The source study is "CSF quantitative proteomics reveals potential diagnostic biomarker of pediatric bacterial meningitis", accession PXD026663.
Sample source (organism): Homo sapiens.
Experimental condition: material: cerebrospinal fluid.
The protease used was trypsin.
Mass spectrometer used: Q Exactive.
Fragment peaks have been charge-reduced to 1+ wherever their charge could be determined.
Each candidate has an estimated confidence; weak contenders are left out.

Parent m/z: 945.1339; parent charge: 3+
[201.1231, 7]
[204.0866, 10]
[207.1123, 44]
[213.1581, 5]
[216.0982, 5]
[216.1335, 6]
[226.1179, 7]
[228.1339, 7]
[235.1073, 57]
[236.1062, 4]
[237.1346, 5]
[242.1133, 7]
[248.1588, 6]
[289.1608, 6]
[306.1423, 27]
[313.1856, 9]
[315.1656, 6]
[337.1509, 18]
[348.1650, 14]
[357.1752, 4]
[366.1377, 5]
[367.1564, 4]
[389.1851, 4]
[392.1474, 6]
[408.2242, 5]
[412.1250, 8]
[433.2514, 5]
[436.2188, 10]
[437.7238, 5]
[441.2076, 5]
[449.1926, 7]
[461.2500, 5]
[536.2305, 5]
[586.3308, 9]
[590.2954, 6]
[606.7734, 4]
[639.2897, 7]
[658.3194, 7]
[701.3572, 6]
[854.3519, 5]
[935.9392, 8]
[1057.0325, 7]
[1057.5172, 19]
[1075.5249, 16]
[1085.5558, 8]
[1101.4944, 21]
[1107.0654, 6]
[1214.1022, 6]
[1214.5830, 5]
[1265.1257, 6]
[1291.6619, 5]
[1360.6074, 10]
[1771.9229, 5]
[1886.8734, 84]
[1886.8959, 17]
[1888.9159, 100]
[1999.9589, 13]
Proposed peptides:
1. YAATSQVLLPSKDVMQGTDEH(cam)VVC(cam)K (long shot, 20%)
2. YAATSQVLLPSKDVMQGTDE(cam)HVVC(cam)K (long shot, 10%)
3. YAATSQVLLPSKDVMQGTD(cam)EHVVC(cam)K (long shot, 5%)
The site of the modification is ambiguous.
Matched peaks for the leading candidate:
1886.8734	y16
235.1073	b2
207.1123	a2
306.1423	b3
1101.4944	y9
1999.9589	y17
1360.6074	y11
313.1856	internal PSK
1057.0325	y18++
228.1339	internal QV
658.3194	internal PSKDVM
1214.1022	y21++
216.1335	internal SK
315.1656	internal SQV
1771.9229	b17-H2O
1214.5830	b22++
216.0982	internal SQ
213.1581	internal VL
606.7734	y10-NH3++
389.1851	b4-H2O